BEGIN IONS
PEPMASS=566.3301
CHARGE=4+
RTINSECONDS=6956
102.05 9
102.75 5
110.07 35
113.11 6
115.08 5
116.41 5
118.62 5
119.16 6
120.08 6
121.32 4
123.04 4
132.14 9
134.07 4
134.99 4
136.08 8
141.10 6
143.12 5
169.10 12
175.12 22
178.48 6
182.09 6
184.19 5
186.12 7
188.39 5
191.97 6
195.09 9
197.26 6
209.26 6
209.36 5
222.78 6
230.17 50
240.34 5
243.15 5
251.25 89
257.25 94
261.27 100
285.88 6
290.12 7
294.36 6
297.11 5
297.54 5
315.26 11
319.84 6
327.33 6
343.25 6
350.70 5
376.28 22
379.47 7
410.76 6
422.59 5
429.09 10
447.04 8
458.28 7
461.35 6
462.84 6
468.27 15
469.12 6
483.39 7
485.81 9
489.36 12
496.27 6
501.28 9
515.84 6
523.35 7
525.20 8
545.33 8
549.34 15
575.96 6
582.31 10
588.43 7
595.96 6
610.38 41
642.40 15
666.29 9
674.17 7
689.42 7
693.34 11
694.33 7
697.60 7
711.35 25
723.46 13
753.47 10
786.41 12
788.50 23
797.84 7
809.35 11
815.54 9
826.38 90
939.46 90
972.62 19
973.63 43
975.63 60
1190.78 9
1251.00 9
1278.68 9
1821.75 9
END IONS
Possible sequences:
#1 (tmt)-DLK(tmt)PANILLDENGHVR (confidence 99%)
Elemental formula: C94[13C]8H170N26[15N]2O29
Bond coverage: 9 of 15
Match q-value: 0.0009
From protein: G protein-coupled receptor kinase (MGAL_10B032555, A0A8B6DV23)
Neutral mass: 2261.291 Da
Peak annotations: 175.12 = y1; 468.27 = y4; 582.31 = y5; 711.35 = y6; 826.38 = y7; 939.46 = y8; 458.28 = b2; 815.54 = b3; 549.34 = b6^2; 693.34 = y6-H2O; 694.33 = y6-NH3; 809.35 = y7-NH3; 102.05 = immonium E; 110.07 = immonium H; 230.17 = cleaved tag

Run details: Species sampled: Mytilus galloprovincialis. Sample details: run type: fraction series; material: gills; mixed conditions: control, solvent control (acetone) and TDCPP 10 µg/L at 7 and 28 days; extract: high pH reversed-phase peptide fraction; fraction: fraction 5. Proteins were subjected to digestion with trypsin. The data come from LTQ Orbitrap Elite.